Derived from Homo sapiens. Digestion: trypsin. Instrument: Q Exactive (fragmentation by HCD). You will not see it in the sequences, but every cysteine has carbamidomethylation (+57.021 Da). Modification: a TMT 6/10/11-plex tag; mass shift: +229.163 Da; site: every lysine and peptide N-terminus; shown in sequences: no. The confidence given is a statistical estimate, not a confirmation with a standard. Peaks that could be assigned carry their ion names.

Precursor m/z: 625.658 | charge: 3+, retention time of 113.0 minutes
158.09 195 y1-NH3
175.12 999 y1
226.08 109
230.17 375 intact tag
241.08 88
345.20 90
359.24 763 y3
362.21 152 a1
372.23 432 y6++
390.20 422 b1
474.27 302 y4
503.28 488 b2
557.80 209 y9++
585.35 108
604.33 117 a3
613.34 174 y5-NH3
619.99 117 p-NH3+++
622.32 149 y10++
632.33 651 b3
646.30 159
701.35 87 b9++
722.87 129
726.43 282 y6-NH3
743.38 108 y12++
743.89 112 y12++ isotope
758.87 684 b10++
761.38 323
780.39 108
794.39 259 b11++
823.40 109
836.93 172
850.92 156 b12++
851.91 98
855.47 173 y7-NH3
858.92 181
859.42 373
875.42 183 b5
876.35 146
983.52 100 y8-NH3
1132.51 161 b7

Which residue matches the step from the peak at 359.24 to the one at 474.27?
They sit 115.03 apart, and that matches aspartate (D) (residue mass 115.03).

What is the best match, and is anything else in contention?
CLEENQELRDAIR
How sure: very strong, 99%
Not ruled out: -